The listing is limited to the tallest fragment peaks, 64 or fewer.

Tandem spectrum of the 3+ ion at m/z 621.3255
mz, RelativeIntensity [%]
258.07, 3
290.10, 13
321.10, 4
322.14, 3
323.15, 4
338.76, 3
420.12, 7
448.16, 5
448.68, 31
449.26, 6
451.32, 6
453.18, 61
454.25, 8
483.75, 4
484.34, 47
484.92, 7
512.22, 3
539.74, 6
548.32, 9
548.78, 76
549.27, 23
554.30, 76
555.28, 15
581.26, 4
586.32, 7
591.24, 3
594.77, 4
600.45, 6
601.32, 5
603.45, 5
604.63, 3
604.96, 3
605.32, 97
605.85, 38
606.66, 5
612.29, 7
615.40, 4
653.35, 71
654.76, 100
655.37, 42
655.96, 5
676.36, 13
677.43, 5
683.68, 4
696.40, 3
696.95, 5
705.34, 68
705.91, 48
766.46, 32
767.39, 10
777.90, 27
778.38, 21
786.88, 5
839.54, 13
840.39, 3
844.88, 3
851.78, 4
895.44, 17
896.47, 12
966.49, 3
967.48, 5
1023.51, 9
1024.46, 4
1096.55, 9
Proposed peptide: (+304.21)-AATAGYGAEIVTYDR
Confidence: very strong, 99%
Mods: a TMTpro tag on the N-terminus
Precursor error: +0.2 ppm
Bond coverage: 10 of 14
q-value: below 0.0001
Source protein: threonine ammonia-lyase (KY5_0977, A0A291Q3D2)
Protein positions: 113-127
Order taken from the database: A1-T3, A4-G5, D14-R15
Peak labels: 290.10 -> y2; 448.68 -> b7 2+ or y7 2+; 453.18 -> y3; 454.25 -> y3 isotope; 483.75 -> y8 2+; 512.22 -> y9 2+; 539.74 -> b9-H2O 2+; 548.32 -> b3; 548.78 -> b9 2+; 554.30 -> y4; 555.28 -> y4 isotope; 605.32 -> b10 2+; 653.35 -> y5; 654.76 -> b11 2+; 676.36 -> b5; 677.43 -> b5 isotope; 696.40 -> b12-H2O 2+; 705.34 -> b12 2+; 766.46 -> y6; 767.39 -> y6 isotope; 777.90 -> b13-H2O 2+; 786.88 -> b13 2+; 839.54 -> b6; 840.39 -> b6 isotope; 895.44 -> y7; 966.49 -> y8; 967.48 -> b8; 1023.51 -> y9; 1024.46 -> y9 isotope; 1096.55 -> b9

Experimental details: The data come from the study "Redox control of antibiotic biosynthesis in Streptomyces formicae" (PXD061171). Sample species: Streptomyces formicae. Sample details: material: whole-cell biomass; medium: SFM agar; time: 5 days growth. Proteins were subjected to digestion with trypsin. Acquisition details: instrument Orbitrap Eclipse, fragmentation CID. MS2 resolution: low (0.5 m/z tolerance).